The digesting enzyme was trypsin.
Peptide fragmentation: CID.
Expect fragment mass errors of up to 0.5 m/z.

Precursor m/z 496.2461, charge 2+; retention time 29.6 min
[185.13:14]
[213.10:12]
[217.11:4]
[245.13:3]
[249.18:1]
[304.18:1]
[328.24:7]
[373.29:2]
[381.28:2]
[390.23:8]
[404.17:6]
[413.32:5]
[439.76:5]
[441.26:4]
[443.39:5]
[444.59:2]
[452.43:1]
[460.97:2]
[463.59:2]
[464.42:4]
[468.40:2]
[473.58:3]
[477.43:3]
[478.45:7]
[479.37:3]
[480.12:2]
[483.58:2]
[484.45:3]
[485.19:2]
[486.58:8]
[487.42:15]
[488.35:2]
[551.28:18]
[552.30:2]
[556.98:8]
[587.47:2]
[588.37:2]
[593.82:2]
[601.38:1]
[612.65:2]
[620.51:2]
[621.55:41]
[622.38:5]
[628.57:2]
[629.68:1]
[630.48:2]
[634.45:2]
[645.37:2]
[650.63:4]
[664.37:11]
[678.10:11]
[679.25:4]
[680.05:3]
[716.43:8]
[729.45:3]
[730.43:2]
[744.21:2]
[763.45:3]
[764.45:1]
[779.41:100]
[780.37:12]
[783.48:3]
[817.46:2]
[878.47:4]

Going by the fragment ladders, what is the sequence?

A neutral mass of 990.478 Da follows from the precursor at m/z 496.2461 with charge 2+.

Starting from water plus a proton (19.018), the y series reads from the C-terminus:
y(n) 404.17: +385.15 = a stretch that the mass alone does not identify
y(n) 551.28: +147.11 = perhaps F, or M(+15.99)
y(n) 664.37: +113.09 = L/I
y(n) 779.41: +115.04 = D
y(n) 878.47: +99.06 = V
Interval from the last y ion to the full peptide (MH+): 113.01 = L/I

b ions: N-terminus first, starting mass one proton (1.007):
b2 213.10: +212.09 = perhaps D + P, or L/I + V (order unknown)
b3 328.24: +115.14 = D
b4 441.26: +113.02 = L/I
b5 588.37: +147.11 = perhaps F, or M(+15.99)
Whole peptide (MH+, less water) minus the last b ion: 385.10 = a stretch that the mass alone does not identify

The steps fix LVDL[gap 147.11][gap 385.15], where a mass stands for residues that they leave open. Leu and Ile weigh the same, so both are written L.

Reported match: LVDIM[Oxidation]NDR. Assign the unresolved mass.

M[Oxidation] accounts for the 147.11 gap (calc. 147.035).
NDR accounts for the 385.15 gap (calc. 385.171).
The peptide's calculated mass is 990.480 Da.

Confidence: confident
Ion assignments: y3 at 404.17; y4 at 551.28; y5 at 664.37; y6 at 779.41; y6^2 at 390.23; y7 at 878.47; y7^2 at 439.76; b2 at 213.10; b3 at 328.24; b4 at 441.26; b5 at 588.37; a2 at 185.13; a4 at 413.32; parent-H2O^2 at 487.42; y4 13C at 552.30; y6 13C at 780.37